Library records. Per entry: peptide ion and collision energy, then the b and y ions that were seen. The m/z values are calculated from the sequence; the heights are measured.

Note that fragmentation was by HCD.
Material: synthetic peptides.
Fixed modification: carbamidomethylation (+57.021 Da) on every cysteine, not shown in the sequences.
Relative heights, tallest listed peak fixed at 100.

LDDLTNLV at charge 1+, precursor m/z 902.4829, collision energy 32
229.118 24.0 <b2>
231.170 9.0 <y2>
344.145 100.0 <b3>
345.213 2.0 <y3>
446.261 2.0 <y4>
457.229 13.0 <b4>
558.277 16.0 <b5>
672.320 27.0 <b6>
785.404 25.0 <b7>

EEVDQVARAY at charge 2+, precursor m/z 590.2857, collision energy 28
182.081 16.0 <y1>
253.118 13.0 <y2>
259.092 58.0 <b2>
354.195 3.0 <y6++>
358.161 7.0 <b3>
409.219 30.0 <y3>
411.709 3.0 <y7++>
461.243 5.0 <y8++>
464.230 2.0 <b8++>
473.188 4.0 <b4>
480.257 100.0 <y4>
499.749 2.0 <b9++>
579.325 72.0 <y5>
601.246 6.0 <b5>
700.315 4.0 <b6>
707.383 45.0 <y6>
771.352 1.0 <b7>
822.410 99.0 <y7>
921.479 59.0 <y8>
927.453 7.0 <b8>
998.490 4.0 <b9>
1050.521 2.0 <y9>

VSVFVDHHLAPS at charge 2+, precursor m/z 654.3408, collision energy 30
106.050 2.0 <y1>
187.108 11.0 <b2>
203.103 100.0 <y2>
274.140 11.0 <y3>
286.176 5.0 <b3>
433.245 4.0 <b4>
438.222 1.0 <y8++>
461.233 5.0 <b8++>
511.756 4.0 <y9++>
517.775 10.0 <b9++>
524.283 3.0 <y5>
553.293 11.0 <b10++>
561.291 3.0 <y10++>
604.807 4.0 <y11++>
647.340 1.0 <b6>
661.342 4.0 <y6>
776.369 4.0 <y7>
784.399 4.0 <b7>
875.437 17.0 <y8>
921.458 10.0 <b8>
1022.505 9.0 <y9>
1034.542 13.0 <b9>
1105.579 25.0 <b10>
1121.574 2.0 <y10>
1208.606 2.0 <y11>

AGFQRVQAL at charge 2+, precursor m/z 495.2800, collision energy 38
129.066 29.0 <b2>
132.102 100.0 <y1>
203.139 40.0 <y2>
276.134 17.0 <b3>
280.651 7.0 <b5++>
330.185 10.0 <b6++>
394.214 4.0 <b7++>
404.193 5.0 <b4>
560.294 78.0 <b5>
586.367 43.0 <y5>
659.362 59.0 <b6>
714.426 100.0 <y6>
787.421 66.0 <b7>
858.458 14.0 <b8>
861.494 33.0 <y7>
918.516 50.0 <y8>

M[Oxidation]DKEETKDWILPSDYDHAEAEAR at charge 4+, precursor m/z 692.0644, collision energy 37
175.119 16.0 <y1>
246.156 48.0 <y2>
263.070 8.0 <b2>
375.199 4.0 <y3>
391.165 5.0 <b3>
392.191 18.0 <y7++>
439.700 1.0 <b7++>
446.236 21.0 <y4>
449.704 6.0 <y8++>
454.197 6.0 <y12+++>
497.213 14.0 <b8++>
520.207 7.0 <b4>
531.236 17.0 <y9++>
575.278 30.0 <y5>
588.749 13.0 <y10++>
590.253 8.0 <b9++>
632.265 31.0 <y11++>
646.315 54.0 <y6>
646.795 4.0 <b10++>
649.250 8.0 <b5>
680.792 100.0 <y12++>
703.337 3.0 <b11++>
737.334 20.0 <y13++>
750.297 7.0 <b6>
783.374 47.0 <y7>
793.876 1.0 <y14++>
878.392 4.0 <b7>
898.401 17.0 <y8>
993.419 7.0 <b8>
1061.465 12.0 <y9>
1176.492 7.0 <y10>
1179.499 2.0 <b9>
1263.524 10.0 <y11>
1292.583 2.0 <b10>
1360.576 13.0 <y12>
1473.661 1.0 <y13>

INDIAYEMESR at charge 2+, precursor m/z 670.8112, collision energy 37
175.119 15.0 <y1>
228.134 21.0 <b2>
262.151 30.0 <y2>
343.161 78.0 <b3>
391.194 5.0 <y3>
522.234 22.0 <y4>
651.277 19.0 <y5>
814.340 54.0 <y6>
885.377 100.0 <y7>
998.461 34.0 <y8>
1113.488 37.0 <y9>
1227.531 20.0 <y10>

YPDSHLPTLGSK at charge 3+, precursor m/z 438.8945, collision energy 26
147.113 2.0 <y1>
234.145 2.0 <y2>
261.123 2.0 <b2>
291.166 6.0 <y3>
300.624 7.0 <b5++>
301.679 25.0 <y6++>
357.166 4.0 <b6++>
358.221 2.0 <y7++>
404.250 5.0 <y4>
426.751 3.0 <y8++>
470.267 12.0 <y9++>
505.298 5.0 <y5>
527.780 17.0 <y10++>
576.306 100.0 <y11++>
600.241 22.0 <b5>
602.351 56.0 <y6>
713.325 5.0 <b6>
715.435 7.0 <y7>
852.494 2.0 <y8>
939.526 2.0 <y9>

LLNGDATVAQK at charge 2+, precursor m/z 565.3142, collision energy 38
147.113 54.0 <y1>
227.175 46.0 <b2>
275.171 31.0 <y2>
341.218 6.0 <b3>
346.208 100.0 <y3>
445.277 38.0 <y4>
546.325 33.0 <y5>
617.362 35.0 <y6>
732.389 11.0 <y7>
789.410 49.0 <y8>
903.453 57.0 <y9>
1016.537 6.0 <y10>

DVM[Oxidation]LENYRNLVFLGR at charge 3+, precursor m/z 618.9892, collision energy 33
175.119 7.0 <y1>
215.103 22.0 <b2>
232.140 5.0 <y2>
345.224 6.0 <y3>
362.138 24.0 <b3>
475.222 1.0 <b4>
487.798 4.0 <y8++>
492.293 26.0 <y4>
569.330 11.0 <y9++>
591.361 16.0 <y5>
626.352 34.0 <y10++>
690.873 66.0 <y11++>
704.445 3.0 <y6>
747.415 100.0 <y12++>
812.414 5.0 <b13++>
818.488 7.0 <y7>
820.932 52.0 <y13++>
1151.515 2.0 <b9>